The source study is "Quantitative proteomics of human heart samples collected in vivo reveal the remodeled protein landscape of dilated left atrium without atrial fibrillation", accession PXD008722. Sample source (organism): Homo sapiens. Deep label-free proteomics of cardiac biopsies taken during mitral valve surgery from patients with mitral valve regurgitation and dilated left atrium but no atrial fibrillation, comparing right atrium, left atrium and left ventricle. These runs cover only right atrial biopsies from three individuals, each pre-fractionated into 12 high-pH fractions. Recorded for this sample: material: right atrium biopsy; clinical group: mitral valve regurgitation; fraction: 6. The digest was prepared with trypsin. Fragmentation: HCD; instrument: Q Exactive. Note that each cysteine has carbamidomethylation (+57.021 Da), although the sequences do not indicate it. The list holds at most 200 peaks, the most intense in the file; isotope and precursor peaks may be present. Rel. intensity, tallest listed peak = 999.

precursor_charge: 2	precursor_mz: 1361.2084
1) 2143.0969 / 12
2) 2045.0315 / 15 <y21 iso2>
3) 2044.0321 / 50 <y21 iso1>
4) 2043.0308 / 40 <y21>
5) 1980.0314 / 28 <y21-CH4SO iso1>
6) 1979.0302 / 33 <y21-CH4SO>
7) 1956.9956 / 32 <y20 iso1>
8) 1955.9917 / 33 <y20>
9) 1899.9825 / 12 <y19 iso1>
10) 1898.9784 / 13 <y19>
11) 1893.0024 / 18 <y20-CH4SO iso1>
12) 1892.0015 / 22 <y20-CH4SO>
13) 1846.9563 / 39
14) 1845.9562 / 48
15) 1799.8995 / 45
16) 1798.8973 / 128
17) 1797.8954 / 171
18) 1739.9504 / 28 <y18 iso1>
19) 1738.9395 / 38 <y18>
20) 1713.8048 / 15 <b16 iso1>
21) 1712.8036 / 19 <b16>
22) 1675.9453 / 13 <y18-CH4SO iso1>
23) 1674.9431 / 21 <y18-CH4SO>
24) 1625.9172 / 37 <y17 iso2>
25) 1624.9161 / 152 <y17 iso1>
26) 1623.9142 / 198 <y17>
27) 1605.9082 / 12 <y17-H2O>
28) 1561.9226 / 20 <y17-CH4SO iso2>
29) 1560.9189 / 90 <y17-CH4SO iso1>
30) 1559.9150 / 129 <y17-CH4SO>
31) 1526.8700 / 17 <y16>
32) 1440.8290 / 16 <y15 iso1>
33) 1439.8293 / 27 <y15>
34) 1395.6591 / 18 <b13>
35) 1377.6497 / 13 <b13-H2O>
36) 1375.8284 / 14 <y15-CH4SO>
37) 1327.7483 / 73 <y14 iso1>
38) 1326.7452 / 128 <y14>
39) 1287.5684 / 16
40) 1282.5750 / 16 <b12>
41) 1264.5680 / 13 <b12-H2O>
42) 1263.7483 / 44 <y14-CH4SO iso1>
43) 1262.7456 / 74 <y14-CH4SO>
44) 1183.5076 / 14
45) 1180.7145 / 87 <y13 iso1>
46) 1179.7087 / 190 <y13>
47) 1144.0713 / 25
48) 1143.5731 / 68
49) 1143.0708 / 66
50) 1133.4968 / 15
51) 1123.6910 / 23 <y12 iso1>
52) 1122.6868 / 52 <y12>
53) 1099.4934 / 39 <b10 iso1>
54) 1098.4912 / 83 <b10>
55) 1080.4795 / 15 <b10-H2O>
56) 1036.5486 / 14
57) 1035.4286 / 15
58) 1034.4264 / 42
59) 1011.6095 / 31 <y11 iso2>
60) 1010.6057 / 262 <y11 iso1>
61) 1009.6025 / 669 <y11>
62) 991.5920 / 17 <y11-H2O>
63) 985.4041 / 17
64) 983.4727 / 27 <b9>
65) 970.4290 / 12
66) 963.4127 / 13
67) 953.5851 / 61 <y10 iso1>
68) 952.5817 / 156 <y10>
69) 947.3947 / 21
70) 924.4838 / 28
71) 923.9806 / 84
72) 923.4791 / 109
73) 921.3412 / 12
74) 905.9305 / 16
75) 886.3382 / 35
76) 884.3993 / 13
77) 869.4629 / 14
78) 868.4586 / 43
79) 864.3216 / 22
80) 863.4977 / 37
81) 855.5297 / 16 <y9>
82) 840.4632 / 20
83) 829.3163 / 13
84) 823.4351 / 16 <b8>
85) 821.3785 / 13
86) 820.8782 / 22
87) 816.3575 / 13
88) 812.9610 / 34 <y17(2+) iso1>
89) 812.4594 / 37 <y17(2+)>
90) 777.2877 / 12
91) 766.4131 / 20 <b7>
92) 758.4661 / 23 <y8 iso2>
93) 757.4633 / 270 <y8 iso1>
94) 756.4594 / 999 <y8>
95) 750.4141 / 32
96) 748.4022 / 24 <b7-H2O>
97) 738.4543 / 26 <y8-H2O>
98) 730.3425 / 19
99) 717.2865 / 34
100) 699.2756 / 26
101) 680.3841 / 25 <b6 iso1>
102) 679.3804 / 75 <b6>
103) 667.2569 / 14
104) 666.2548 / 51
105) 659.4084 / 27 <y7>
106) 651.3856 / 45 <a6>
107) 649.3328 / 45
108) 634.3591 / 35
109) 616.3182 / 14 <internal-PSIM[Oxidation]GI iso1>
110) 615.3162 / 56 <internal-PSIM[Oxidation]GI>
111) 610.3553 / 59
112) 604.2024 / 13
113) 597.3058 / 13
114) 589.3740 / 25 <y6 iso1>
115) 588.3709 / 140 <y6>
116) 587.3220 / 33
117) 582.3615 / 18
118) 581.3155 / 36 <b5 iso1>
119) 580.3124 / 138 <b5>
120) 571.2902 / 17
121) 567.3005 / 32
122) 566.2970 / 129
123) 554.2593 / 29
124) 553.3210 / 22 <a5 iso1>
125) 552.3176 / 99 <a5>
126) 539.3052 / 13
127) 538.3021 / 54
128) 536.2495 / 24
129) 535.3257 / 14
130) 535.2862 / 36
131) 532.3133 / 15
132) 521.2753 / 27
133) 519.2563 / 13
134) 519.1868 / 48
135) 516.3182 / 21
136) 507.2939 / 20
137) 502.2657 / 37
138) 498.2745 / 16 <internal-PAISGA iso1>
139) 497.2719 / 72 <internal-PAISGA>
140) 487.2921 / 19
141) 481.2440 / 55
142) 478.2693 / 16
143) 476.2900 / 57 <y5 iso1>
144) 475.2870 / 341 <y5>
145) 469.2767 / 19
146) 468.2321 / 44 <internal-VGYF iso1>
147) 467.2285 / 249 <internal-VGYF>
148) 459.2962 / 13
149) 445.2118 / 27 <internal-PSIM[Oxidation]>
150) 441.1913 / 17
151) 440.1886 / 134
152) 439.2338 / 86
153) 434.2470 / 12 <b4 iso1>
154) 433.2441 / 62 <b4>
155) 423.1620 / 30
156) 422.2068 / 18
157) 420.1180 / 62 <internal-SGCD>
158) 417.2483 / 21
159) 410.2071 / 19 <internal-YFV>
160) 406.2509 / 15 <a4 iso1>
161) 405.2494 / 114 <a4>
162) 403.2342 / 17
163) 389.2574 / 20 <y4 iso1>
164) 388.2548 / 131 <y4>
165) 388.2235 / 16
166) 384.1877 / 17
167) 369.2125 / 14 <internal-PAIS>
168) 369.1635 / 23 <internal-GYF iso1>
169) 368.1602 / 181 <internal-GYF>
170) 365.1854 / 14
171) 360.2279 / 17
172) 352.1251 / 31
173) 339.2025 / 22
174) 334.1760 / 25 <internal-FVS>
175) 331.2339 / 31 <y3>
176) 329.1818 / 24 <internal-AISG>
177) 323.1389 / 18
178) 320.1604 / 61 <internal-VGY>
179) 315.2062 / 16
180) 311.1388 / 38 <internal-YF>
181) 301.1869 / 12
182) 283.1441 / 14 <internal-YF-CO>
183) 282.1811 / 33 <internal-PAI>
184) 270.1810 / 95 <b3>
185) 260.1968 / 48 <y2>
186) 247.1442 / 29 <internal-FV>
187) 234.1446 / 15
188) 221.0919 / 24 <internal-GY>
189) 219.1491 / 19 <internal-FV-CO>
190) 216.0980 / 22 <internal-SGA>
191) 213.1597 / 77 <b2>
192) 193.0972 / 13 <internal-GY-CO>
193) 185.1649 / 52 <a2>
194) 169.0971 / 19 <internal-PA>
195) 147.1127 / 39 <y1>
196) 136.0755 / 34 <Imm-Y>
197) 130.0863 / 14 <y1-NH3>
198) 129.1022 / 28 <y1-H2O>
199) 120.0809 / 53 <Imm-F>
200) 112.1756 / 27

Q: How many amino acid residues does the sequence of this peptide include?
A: 27 residues in total.

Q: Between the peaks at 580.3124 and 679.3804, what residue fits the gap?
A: Measured gap 99.0680 versus residue mass 99.0684: a match to valine (V).

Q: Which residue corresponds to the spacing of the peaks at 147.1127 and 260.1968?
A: With a residue mass of 113.0841, leucine or isoleucine (L/I) matches the gap of 113.0841.

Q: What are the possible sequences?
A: {"IVGYFVSGCDPSIM[Oxidation]GIGPVPAISGALK": "confident"}

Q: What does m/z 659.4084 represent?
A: m/z 659.4084 is assigned as y7, that is, the last 7 residues (AISGALK), charge 1+.

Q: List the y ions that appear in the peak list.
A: y1, y2, y3, y4, y5, y6, y7, y8, y9, y10, y11, y12, y13, y14, y15, y16, y17, y18, y19, y20 and y21.

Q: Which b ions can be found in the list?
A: b2, b3, b4, b5, b6, b7, b8, b9, b10, b12, b13 and b16.

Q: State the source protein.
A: 3-ketoacyl-CoA thiolase, mitochondrial (ACAA2, P42765), residues 279 to 305.